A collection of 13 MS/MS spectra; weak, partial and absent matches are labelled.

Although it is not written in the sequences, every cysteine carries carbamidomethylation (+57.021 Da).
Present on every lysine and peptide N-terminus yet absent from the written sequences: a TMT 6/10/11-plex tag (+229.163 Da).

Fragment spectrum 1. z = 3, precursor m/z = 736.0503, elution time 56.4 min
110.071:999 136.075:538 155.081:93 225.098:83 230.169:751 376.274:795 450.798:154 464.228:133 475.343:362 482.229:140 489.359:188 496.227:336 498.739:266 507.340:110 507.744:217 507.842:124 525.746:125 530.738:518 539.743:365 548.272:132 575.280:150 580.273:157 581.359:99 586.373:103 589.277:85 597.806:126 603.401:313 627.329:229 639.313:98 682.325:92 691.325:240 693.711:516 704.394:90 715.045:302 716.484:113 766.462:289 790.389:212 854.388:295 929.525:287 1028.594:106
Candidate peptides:
#1 AM(ox)NEYHSVVYYQVK via the M+1 peak (confidence 99%)
Molecular formula: C95[13C]8H155N21[15N]2O28S
Calculated monoisotopic mass: 2204.1342 Da
Backbone bonds with an ion: 10 of 13
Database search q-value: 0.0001
Observed mass: 2205.129 Da (M+1 peak)
Fragment annotation:
ion	m/z
immonium H	110.071
immonium Y	136.075
internal HS	225.098
cleaved tag	230.169
y1	376.274
y2	475.343
b6^2	496.227
b7-H2O^2	530.738
b7^2	539.743
b8-H2O^2	580.273
y3-NH3	586.373
b8^2	589.277
y3	603.401
b4-CH4SO	627.329
b4	691.325
y4	766.462
b5-CH4SO	790.389
b5	854.388
y5	929.525
y6	1028.594

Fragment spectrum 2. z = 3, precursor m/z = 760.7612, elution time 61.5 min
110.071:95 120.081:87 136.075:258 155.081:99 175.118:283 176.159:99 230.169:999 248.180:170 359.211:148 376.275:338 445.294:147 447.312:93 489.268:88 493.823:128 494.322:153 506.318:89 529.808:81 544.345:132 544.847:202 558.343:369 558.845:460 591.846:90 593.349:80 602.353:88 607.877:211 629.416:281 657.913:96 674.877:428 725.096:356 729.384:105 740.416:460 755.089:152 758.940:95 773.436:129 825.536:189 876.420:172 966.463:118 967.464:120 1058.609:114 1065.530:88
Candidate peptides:
#1 KITANEVVSENANYLR via the M+1 peak (confidence 90%)
Molecular formula: C94[13C]8H169N25[15N]2O31
Calculated monoisotopic mass: 2278.2687 Da
Backbone bonds with an ion: 5 of 15
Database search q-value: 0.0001
Observed mass: 2279.262 Da (M+1 peak)
Fragment annotation:
ion	m/z
immonium Y	136.075
y1	175.118
cleaved tag	230.169
b5^2	493.823
b5^2+i	494.322
b6^2	558.343
b6^2+i	558.845
b7^2	607.877
y8	966.463
y8+i	967.464
y9	1065.530

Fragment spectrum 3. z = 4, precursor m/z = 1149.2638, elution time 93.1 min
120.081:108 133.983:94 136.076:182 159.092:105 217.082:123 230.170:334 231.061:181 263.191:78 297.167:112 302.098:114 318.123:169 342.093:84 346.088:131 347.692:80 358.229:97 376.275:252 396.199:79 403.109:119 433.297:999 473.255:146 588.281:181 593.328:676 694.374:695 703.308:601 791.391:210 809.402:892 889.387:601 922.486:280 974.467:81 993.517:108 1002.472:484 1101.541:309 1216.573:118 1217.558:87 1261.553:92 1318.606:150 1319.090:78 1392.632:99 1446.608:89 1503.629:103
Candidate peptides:
#1 QDDDWIVDDDGIGYVEDGREIFDDDLEDDALDTCGK via the M+2 peak (confidence 99%)
Molecular formula: C189[13C]8H293N45[15N]2O77S
Calculated monoisotopic mass: 4591.0386 Da
Backbone bonds with an ion: 18 of 35
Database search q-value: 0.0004
Observed mass: 4593.026 Da (M+2 peak)
Fragment annotation:
ion	m/z
immonium F	120.081
immonium Y	136.076
immonium W	159.092
internal DT	217.082
cleaved tag	230.170
internal DD	231.061
y3^2	297.167
internal EDG	302.098
internal DDD	346.088
y4^2	347.692
b1	358.229
y1	376.275
y5-H2O^2	396.199
internal DDDG	403.109
y2	433.297
b2	473.255
b3	588.281
y3	593.328
y4	694.374
b4	703.308
y5-H2O	791.391
y5	809.402
b5	889.387
y6	922.486
y7	993.517
b6	1002.472
b7	1101.541
b8	1216.573
b20^2	1261.553
b10	1446.608
b11	1503.629

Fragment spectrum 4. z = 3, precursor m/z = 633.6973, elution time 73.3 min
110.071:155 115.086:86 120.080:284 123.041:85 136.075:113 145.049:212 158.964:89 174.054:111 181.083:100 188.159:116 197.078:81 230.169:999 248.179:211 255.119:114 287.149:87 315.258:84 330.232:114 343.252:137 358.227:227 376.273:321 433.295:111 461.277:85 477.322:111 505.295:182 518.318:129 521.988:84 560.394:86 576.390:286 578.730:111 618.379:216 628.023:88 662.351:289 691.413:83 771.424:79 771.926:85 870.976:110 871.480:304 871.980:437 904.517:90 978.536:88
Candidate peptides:
#1 QFLFRPW(kyn)DVTK (confidence 90%)
Molecular formula: C85[13C]8H141N19[15N]2O21
Calculated monoisotopic mass: 1898.0820 Da
Backbone bonds with an ion: 8 of 10
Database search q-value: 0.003
Observed mass: 1898.070 Da
Fragment annotation:
ion	m/z
immonium F	120.080
cleaved tag	230.169
a1	330.232
b1	358.227
y1	376.273
b5^2	461.277
y2	477.322
b2	505.295
y3	576.390
b3	618.379
prec-NH3^3	628.023
b8^2	662.351
y4	691.413
y10^2	771.424
y10^2+i	771.926
b5-NH3	904.517
y6	978.536

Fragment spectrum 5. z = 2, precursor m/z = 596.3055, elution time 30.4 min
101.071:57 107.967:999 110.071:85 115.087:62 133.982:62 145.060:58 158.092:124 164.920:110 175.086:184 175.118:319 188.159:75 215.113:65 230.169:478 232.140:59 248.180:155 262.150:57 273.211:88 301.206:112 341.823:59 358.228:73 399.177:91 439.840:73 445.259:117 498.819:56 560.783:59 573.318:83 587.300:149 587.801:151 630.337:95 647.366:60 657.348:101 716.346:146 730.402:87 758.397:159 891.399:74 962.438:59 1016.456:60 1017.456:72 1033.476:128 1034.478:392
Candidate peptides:
#1 AGSQGQW(ox)GR (confidence 90%)
Molecular formula: C47[13C]4H79N16[15N]O16
Calculated monoisotopic mass: 1190.5995 Da
Backbone bonds with an ion: 8 of 8
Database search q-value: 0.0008
Observed mass: 1190.596 Da
Fragment annotation:
ion	m/z
immonium Q	101.071
y1-NH3	158.092
y1	175.118
y2-NH3	215.113
cleaved tag	230.169
y2	232.140
a1	273.211
b1	301.206
b2	358.228
b3	445.259
b4	573.318
prec-H2O^2	587.300
prec-H2O^2+i	587.801
b5	630.337
a6	730.402
b6	758.397
y8	891.399

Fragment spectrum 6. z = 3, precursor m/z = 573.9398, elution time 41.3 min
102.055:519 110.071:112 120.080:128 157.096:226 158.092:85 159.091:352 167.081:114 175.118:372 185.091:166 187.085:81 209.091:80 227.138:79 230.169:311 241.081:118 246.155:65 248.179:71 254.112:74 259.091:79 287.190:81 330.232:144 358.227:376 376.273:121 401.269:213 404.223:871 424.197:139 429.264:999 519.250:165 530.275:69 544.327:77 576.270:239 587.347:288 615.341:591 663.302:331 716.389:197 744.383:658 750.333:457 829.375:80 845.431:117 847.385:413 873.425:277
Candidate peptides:
#1 GAAWEEPSSGN(deam)GTAR (confidence 99%)
Molecular formula: C69[13C]4H111N20[15N]O27
Calculated monoisotopic mass: 1718.8063 Da
Backbone bonds with an ion: 13 of 14
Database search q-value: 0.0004
Observed mass: 1718.798 Da
Fragment annotation:
ion	m/z
immonium E	102.055
internal PS-CO	157.096
y1-NH3	158.092
immonium W	159.091
internal PS-H2O	167.081
y1	175.118
internal PS	185.091
cleaved tag	230.169
internal EE-H2O	241.081
y2	246.155
internal EE	259.091
b1	287.190
a2	330.232
b2	358.227
a3	401.269
y4	404.223
y9^2	424.197
b3	429.264
y5	519.250
y6	576.270
a4	587.347
b4	615.341
y7	663.302
a5	716.389
b5	744.383
y8	750.333
y9-H2O	829.375
a6	845.431
y9	847.385
b6	873.425

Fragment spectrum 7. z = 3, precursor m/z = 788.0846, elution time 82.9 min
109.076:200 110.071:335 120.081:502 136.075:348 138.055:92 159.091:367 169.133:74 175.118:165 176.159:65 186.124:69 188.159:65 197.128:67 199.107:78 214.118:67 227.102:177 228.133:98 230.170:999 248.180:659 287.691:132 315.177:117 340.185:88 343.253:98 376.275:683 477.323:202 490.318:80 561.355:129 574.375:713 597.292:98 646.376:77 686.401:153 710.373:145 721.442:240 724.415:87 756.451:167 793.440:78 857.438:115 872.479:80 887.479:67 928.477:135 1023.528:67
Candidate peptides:
#1 YGM(ox)LFAGGTN(deam)GLNVFPTK (confidence 80%)
#2 YGM(ox)LFAGGTNGLN(deam)VFPTK (confidence 5%)
Observed mass: 2361.232 Da
Fragment annotation under the best match:
ion	m/z
immonium F	120.081
immonium Y	136.075
internal NV-CO	186.124
internal PT	199.107
internal NV	214.118
internal LN	228.133
cleaved tag	230.170
y3^2	287.691
y1	376.275
y2	477.323
y3	574.375
b3	597.292
b4-CH4SO	646.376
b4	710.373
y4	721.442
b5-CH4SO	793.440
b5	857.438
b6	928.477

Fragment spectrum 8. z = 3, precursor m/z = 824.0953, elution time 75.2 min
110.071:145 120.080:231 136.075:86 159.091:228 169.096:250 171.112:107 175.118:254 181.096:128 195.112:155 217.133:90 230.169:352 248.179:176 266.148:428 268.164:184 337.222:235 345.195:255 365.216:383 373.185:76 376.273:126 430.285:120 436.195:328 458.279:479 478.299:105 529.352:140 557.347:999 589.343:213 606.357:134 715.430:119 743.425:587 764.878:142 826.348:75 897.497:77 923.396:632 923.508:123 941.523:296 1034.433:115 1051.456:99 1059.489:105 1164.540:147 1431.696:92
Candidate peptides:
#1 DLVWPTPPAVLQPFQDTCR via the M+1 peak (confidence 99%)
Molecular formula: C110[13C]4H174N27[15N]O31S
Calculated monoisotopic mass: 2468.2725 Da
Backbone bonds with an ion: 12 of 18
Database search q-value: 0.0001
Observed mass: 2469.264 Da (M+1 peak)
Fragment annotation:
ion	m/z
immonium F	120.080
immonium W	159.091
internal PA	169.096
internal AV	171.112
y1	175.118
internal PP	195.112
cleaved tag	230.169
internal PPA	266.148
internal PAV	268.164
b1	345.195
internal PPAV	365.216
internal QPF	373.185
a2	430.285
y3	436.195
b2	458.279
internal PPAVL	478.299
a3	529.352
b3	557.347
internal PPAVLQ	606.357
a4	715.430
b4	743.425
y13^2	764.878
y6	826.348
y7	923.396
b6-H2O	923.508
b6	941.523
y8-NH3	1034.433
y8	1051.456
y9	1164.540
y12	1431.696

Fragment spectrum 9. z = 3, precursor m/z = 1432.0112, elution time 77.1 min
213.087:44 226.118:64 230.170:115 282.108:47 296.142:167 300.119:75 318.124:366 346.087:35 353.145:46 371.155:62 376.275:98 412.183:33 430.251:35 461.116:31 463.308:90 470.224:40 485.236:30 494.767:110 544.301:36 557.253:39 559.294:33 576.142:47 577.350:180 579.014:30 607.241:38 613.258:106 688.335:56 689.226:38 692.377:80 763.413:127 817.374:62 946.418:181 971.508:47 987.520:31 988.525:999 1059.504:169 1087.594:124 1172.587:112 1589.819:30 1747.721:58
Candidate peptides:
#1 AEEEEEIIDDDDDIISSSPDSAVSNTSLVPQADNSK via the M+1 peak (confidence 90%)
Molecular formula: C172[13C]8H288N42[15N]2O76
Calculated monoisotopic mass: 4292.0233 Da
Backbone bonds with an ion: 16 of 35
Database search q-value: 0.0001
Observed mass: 4293.012 Da (M+1 peak)
Fragment annotation:
ion	m/z
internal PD	213.087
internal PQ	226.118
cleaved tag	230.170
internal SPD-H2O	282.108
internal SPD	300.119
internal DDD	346.087
internal PDSA	371.155
y1	376.275
internal PQAD	412.183
b2	430.251
internal DDDD	461.116
y2	463.308
internal PDSAV	470.224
y7^2	494.767
y8^2	544.301
internal PDSAVS	557.253
b3	559.294
y3	577.350
internal PQADNS	613.258
b4	688.335
y4	692.377
y5	763.413
b5	817.374
b6	946.418
y7	988.525
b7	1059.504
y8	1087.594
b8	1172.587
y13	1589.819
b13	1747.721

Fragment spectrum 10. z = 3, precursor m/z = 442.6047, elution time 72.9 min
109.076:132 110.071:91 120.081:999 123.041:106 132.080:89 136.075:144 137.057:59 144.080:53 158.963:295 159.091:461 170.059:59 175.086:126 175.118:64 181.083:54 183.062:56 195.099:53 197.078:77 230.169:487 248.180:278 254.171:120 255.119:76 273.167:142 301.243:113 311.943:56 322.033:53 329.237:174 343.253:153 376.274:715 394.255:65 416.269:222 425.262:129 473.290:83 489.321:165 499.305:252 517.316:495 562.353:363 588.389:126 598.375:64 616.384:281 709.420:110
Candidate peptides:
#1 VSTVFWK via the M+1 peak (confidence 99%)
Molecular formula: C59[13C]8H103N11[15N]2O14
Calculated monoisotopic mass: 1323.7957 Da
Backbone bonds with an ion: 6 of 6
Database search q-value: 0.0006
Observed mass: 1324.792 Da (M+1 peak)
Fragment annotation:
ion	m/z
immonium F	120.081
immonium W	159.091
cleaved tag	230.169
y2-NH3^2	273.167
a1	301.243
b1	329.237
y1	376.274
b2	416.269
a3	489.321
b3-H2O	499.305
b3	517.316
y2	562.353
a4	588.389
b4-H2O	598.375
b4	616.384
y3	709.420

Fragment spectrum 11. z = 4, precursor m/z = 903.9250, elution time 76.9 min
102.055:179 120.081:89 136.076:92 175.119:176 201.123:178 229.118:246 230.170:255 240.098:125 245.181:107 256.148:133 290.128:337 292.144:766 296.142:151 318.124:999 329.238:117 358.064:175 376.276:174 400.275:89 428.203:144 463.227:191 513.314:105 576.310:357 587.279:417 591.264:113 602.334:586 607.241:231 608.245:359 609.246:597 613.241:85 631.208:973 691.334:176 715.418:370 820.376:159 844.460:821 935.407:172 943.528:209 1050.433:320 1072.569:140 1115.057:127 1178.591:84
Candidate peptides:
#1 VASDLEVEQNTEAVREVEM(ox)SVDDEDINSSR via the M+2 peak (confidence 45%)
#2 VASDLEVEQN(deam)TEAVREVEM(ox)SVDDEDINSSR via the M+1 peak (confidence 35%)
#3 VASDLEVEQ(deam)NTEAVREVEM(ox)SVDDEDINSSR via the M+1 peak (confidence 10%)
A deamidated peptide is hard to tell from a heavier isotope of the unmodified one.
Observed mass: 3611.671 Da (M+2 peak)
Fragment annotation under the best match:
ion	m/z
immonium E	102.055
y1	175.119
cleaved tag	230.170
b1	329.238
b2	400.275
y4	463.227
y5	576.310
b4	602.334
y6	691.334
b5	715.418
y7	820.376
b6	844.460
y8	935.407
b7	943.528
y9	1050.433
b8	1072.569

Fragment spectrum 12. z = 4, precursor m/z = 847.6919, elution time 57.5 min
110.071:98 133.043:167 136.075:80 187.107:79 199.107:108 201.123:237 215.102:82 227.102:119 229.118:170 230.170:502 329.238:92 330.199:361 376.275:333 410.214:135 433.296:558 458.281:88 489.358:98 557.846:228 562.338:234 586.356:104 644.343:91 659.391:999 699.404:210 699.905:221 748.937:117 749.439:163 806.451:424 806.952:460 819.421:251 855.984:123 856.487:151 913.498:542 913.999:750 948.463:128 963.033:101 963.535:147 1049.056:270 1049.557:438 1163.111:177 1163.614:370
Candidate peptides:
#1 VEGELKGPEVDVDVGDIDIECPEGK via the M+2 peak (confidence 99%)
Molecular formula: C138[13C]12H244N31[15N]3O51S
Calculated monoisotopic mass: 3384.7579 Da
Backbone bonds with an ion: 19 of 24
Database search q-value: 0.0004
Observed mass: 3386.738 Da (M+2 peak)
Fragment annotation:
ion	m/z
immonium C(cam)	133.043
internal VD-CO	187.107
internal PE-CO	199.107
internal EV-CO	201.123
internal VD	215.102
internal PE	227.102
internal EV	229.118
cleaved tag	230.170
b1	329.238
y4^2	330.199
y1	376.275
y5^2	410.214
y2	433.296
b2	458.281
b6^2	557.846
y3	562.338
b7^2	586.356
b4	644.343
y4	659.391
b9^2	699.404
b9^2+i	699.905
b10^2	748.937
b10^2+i	749.439
b11^2	806.451
b11^2+i	806.952
y5	819.421
b12^2	855.984
b12^2+i	856.487
b13^2	913.498
b13^2+i	913.999
y6	948.463
b14^2	963.033
b14^2+i	963.535
b16^2	1049.056
b16^2+i	1049.557
b18^2	1163.111
b18^2+i	1163.614

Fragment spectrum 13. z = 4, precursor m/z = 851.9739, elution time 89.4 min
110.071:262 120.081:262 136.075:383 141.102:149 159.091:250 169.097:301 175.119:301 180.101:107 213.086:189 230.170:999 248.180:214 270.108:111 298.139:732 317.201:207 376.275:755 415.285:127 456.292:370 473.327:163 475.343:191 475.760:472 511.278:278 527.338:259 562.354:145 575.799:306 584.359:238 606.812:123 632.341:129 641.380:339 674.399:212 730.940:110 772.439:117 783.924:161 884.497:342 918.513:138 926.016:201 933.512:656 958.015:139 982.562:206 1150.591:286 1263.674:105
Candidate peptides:
#1 SPLGGPDPAELLLM(ox)GSYLGKPGPPEPALR via the M+1 peak (confidence 90%)
Molecular formula: C149[13C]8H253N35[15N]2O44S
Calculated monoisotopic mass: 3402.8627 Da
Backbone bonds with an ion: 13 of 28
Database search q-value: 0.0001
Observed mass: 3403.866 Da (M+1 peak)
Fragment annotation:
ion	m/z
immonium Y	136.075
y1	175.119
cleaved tag	230.170
internal GPD	270.108
internal PAE	298.139
b1	317.201
y4	456.292
b3	527.338
b4	584.359
b5	641.380
y11^2	674.399
y12^2	730.940
y15^2	884.497
y16-CH4SO^2	926.016
y9	933.512
y16^2	958.015
b10	1150.591
b11	1263.674

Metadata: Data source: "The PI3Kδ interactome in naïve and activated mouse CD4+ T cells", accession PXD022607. The origin of the sample is Mus musculus. Sample conditions: material: CD4+ T cell blasts; extract: streptavidin affinity purification; mixed: p110δ-AviTag vs control pull-down, unstimulated vs TCR-stimulated. The proteins underwent trypsin digestion. Fragmentation was carried out by HCD, with Q Exactive Plus as the instrument.